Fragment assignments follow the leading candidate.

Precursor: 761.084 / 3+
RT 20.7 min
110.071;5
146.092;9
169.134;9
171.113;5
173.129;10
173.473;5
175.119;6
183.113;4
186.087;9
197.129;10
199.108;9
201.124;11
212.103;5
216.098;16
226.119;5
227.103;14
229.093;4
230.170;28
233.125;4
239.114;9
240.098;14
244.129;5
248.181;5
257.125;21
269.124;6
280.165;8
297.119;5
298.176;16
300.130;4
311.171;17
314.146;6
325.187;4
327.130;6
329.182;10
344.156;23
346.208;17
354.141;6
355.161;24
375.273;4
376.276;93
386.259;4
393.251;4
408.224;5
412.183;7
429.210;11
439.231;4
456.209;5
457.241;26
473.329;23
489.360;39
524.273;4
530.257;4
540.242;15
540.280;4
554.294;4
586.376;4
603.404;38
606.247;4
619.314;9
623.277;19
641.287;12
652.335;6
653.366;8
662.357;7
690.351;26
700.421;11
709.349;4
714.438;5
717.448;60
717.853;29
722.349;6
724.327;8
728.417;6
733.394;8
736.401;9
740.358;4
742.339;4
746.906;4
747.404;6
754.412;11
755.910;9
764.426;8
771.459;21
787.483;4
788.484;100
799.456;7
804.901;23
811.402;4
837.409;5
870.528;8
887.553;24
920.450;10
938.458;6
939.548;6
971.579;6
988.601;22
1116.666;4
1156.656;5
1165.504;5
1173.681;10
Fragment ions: 376.276 (y1 +K(tmt)) | 489.360 (y2 +I) | 603.404 (y3 +N) | 717.448 (y4 +N) | 788.484 (y5 +A) | 887.553 (y6 +V) | 988.601 (y7 +T) | 1116.666 (y8 +Q) | 1173.681 (y9 +G) | 764.426 (y12 2+ +PEQ) | 201.124 (b2 +IS) | 329.182 (b3 +Q) | 457.241 (b4 +Q) | 554.294 (b5 +P) | 653.366 (b6 +V) | 754.412 (b7 +T) | 586.376 (y3-NH3) | 700.421 (y4-NH3) | 771.459 (y5-NH3) | 870.528 (y6-NH3) | 971.579 (y7-NH3) | 1156.656 (y9-NH3) | 755.910 (y12-NH3 2+) | 183.113 (b2-H2O) | 311.171 (b3-H2O) | 439.231 (b4-H2O) | 736.401 (b7-H2O) | 173.129 (a2) | 169.134 (int. PV-CO) | 171.113 (int. VA) | 186.087 (int. QG) | 197.129 (int. PV) | 199.108 (int. TP) | 216.098 (int. SQ) | 226.119 (int. QP) | 227.103 (int. PE) | 229.093 (int. NN) | 257.125 (int. QQ) | 280.165 (int. PVT-H2O) | 298.176 (int. PVT) | 300.130 (int. ANN) | 314.146 (int. QGQ) | 325.187 (int. QPV) | 344.156 (int. SQQ) | 355.161 (int. PEQ) | 412.183 (int. PEQG) | 456.209 (int. TPEQ) | 524.273 (int. PVTPE) | 540.242 (int. PEQGQ) | 641.287 (int. PEQGQT) | 652.335 (int. PVTPEQ) | 230.170 (intact tag)
Possible sequences:
* ISQQPVTPEQGQTVANNIK(tmt) | very strong, 99%
Formula: C95[13C]4H166N27[15N]O33
Monoisotopic mass: 2280.2277 Da
Backbone bonds with an ion: 15 of 18
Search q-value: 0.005
Species: Chaetomium thermophilum
Measured neutral mass: 2280.230 Da
Order not shown by the fragments: I1-S2, P8-Q10

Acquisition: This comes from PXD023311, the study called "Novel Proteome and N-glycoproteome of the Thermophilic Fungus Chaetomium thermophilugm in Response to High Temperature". Organism: Thermochaetoides thermophila. Conditions of this sample: strain: CGMCC 3.17990; material: mycelium; medium: CCM medium; time: 3 days growth; temperature: 30, 50 and 55 °C mixed in one TMT set; fraction: 1. Proteolytic enzyme: trypsin. MS2 spectra: HCD, acquired on Q Exactive Plus.